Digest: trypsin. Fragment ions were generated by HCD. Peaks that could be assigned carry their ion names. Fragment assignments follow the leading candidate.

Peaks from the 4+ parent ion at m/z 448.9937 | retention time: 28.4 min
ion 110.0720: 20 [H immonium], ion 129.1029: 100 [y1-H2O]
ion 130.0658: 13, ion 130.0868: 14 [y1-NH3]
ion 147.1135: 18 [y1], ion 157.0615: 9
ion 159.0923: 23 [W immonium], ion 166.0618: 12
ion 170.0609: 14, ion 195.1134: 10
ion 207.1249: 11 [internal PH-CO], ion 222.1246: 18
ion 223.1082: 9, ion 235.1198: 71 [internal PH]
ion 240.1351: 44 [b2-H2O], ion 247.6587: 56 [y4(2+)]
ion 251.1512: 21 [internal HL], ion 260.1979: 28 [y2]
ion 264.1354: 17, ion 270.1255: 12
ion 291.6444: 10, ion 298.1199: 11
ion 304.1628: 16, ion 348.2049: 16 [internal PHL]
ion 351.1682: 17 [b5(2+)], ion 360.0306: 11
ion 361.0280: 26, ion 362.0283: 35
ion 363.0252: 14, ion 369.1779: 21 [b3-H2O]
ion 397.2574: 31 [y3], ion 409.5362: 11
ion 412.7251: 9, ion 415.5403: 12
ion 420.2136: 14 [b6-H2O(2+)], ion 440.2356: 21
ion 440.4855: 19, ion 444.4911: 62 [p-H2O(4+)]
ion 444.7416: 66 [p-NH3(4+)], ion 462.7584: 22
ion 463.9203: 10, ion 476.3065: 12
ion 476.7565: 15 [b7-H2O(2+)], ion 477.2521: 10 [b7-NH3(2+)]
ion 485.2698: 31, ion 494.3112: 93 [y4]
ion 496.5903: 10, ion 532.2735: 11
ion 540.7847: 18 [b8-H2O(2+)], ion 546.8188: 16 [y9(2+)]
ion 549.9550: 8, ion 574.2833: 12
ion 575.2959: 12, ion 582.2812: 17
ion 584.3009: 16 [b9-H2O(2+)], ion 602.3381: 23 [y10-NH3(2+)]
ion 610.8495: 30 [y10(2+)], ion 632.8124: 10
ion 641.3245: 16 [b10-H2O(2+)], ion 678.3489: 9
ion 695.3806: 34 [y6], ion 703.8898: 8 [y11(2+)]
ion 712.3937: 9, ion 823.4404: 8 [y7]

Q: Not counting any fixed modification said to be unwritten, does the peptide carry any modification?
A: No, none.

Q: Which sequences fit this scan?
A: EKEWQRLQSNPHLK [high]

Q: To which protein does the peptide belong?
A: Aminoacylase-1 (ACY1, Q03154), residues 231 to 244.

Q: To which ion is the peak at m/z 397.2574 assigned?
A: Ion: y3. m/z: 397.2574. Corresponds to the last 3 residues (HLK), charge 1+.